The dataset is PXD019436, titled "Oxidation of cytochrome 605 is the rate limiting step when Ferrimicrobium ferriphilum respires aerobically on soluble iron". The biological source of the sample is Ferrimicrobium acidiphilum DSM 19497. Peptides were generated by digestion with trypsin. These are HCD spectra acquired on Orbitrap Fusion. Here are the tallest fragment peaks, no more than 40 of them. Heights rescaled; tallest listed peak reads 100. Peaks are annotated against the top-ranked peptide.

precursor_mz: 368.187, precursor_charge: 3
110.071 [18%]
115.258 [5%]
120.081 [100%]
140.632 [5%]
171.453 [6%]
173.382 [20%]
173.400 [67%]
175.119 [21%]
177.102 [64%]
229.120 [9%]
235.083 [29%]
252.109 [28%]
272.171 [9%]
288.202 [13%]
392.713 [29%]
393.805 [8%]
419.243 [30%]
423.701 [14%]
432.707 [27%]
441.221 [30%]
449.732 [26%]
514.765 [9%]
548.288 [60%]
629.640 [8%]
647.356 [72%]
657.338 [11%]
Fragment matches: 110.071 = imm. H, 120.081 = imm. F, 175.119 = y1, 177.102 = a2, 229.120 = internal-VE, 252.109 = internal-NH, 288.202 = y2, 392.713 = y6²⁺, 419.243 = y3, 441.221 = y7-NH3²⁺, 449.732 = y7²⁺, 548.288 = y4, 647.356 = y5
Match: GFNHVEMIR, probability 99%
PTMs: none
Elemental formula: C48H75N15O13S
Calculated monoisotopic mass: 1101.5389 Da
Explained intensity: 70%
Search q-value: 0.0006
Organism: Ferrimicrobium acidiphilum
Residues whose order the peaks leave open: G1-F2